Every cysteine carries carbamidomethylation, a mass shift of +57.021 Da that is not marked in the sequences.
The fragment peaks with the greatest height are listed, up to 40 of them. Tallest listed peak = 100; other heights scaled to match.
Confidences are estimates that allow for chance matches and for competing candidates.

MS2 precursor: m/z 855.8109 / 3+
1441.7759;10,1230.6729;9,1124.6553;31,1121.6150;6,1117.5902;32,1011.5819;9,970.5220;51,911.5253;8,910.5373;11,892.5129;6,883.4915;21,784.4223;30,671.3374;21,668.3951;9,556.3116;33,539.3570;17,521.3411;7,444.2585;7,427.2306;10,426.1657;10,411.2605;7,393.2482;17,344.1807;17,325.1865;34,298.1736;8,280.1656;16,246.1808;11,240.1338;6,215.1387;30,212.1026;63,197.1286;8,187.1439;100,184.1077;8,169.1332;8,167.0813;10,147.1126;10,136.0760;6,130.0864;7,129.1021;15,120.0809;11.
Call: TIELEKPVTLPNLFSVIDYFVK
Confidence in the match: 99%
PTMs: none
Molecular formula: C123H193N25O34
Monoisotopic mass: 2564.4142 Da
Matched intensity: 85%
Backbone bonds with an ion: 13 of 21
Protein: Signal-transducing adaptor protein 1 (STAP1, Q9ULZ2)
Organism: Homo sapiens
Neutral mass: 2564.411 Da
Order not fixed by the main ion series: T1-I2, L4-L10, P11-N12
Peak assignments: 187.1439 is a2, 212.1026 is PN internal, 970.5220 is y8, 325.1865 is LPN internal, 556.3116 is y4, 1117.5902 is y9, 1124.6553 is b10, 784.4223 is y6, 215.1387 is b2, 883.4915 is y7, 671.3374 is y5, 393.2482 is y3, 344.1807 is b3, 280.1656 is PVT-H2O internal, 129.1021 is y1-H2O, 120.0809 is imm. F, 246.1808 is y2, 426.1657 is DYF internal, 1441.7759 is y12, 147.1126 is y1, 1230.6729 is y10, 197.1286 is y3 2+, 298.1736 is PVT internal, 184.1077 is PN-CO internal, 130.0864 is y1-NH3, 411.2605 is PVTL internal, 892.5129 is b8-H2O, 136.0760 is imm. Y

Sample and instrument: In terms of species, the sample is from Homo sapiens. Fragmentation by HCD.